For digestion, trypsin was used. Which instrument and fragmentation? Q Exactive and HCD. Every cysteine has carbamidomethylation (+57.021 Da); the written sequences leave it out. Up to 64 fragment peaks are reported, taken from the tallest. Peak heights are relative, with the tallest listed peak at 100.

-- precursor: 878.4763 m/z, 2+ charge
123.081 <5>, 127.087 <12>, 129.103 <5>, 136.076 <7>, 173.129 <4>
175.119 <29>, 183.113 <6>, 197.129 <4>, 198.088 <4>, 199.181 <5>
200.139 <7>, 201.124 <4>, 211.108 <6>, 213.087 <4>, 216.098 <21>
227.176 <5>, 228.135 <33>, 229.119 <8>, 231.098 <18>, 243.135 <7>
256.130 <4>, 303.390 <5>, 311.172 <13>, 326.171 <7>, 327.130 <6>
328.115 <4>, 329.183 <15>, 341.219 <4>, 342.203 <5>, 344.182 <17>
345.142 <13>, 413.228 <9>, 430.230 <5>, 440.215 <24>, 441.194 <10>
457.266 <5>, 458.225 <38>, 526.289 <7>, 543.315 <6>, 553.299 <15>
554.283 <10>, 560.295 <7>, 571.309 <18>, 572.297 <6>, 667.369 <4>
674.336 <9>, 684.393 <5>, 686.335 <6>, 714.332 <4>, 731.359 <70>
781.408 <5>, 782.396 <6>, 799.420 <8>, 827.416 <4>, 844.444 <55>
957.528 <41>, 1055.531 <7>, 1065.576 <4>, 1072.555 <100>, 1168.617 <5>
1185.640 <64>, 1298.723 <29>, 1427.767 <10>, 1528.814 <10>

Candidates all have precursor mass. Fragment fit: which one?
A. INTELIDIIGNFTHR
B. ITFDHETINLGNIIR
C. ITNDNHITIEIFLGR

Candidate A. Match counts for b and y ions: 18 for A, 1 for B and 3 for C.

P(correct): 99%
Peaks accounted for:
| m/z | ion |
|---|---|
| 175.119 | y1 |
| 413.228 | y3 |
| 560.295 | y4 |
| 674.336 | y5 |
| 731.359 | y6 |
| 844.444 | y7 |
| 957.528 | y8 |
| 1072.555 | y9 |
| 1185.640 | y10 |
| 1298.723 | y11 |
| 1427.767 | y12 |
| 1528.814 | y13 |
| 228.135 | b2 |
| 329.183 | b3 |
| 458.225 | b4 |
| 571.309 | b5 |
| 684.393 | b6 |
| 799.420 | b7 |
| 714.332 | y6-17 |
| 827.416 | y7-17 |
| 1055.531 | y9-17 |
| 1168.617 | y10-17 |
| 211.108 | b2-17 |
| 311.172 | b3-18 |
| 440.215 | b4-18 |
| 441.194 | b4-17 |
| 553.299 | b5-18 |
| 554.283 | b5-17 |
| 667.369 | b6-17 |
| 781.408 | b7-18 |
| 782.396 | b7-17 |
| 1065.576 | b10-17 |
| 200.139 | a2 |
| 430.230 | a4 |
| 543.315 | a5 |
| 198.088 | internal-NT-18 |
| 199.181 | internal-LI-28 |
| 201.124 | internal-ID-28 |
| 213.087 | internal-TE-18 |
| 216.098 | internal-NT |
| 227.176 | internal-LI |
| 229.119 | internal-ID |
| 231.098 | internal-TE |
| 243.135 | internal-EL |
| 326.171 | internal-TEL-18 |
| 327.130 | internal-NTE-18 |
| 342.203 | internal-LID |
| 344.182 | internal-TEL |
| 345.142 | internal-NTE |
| 457.266 | internal-TELI |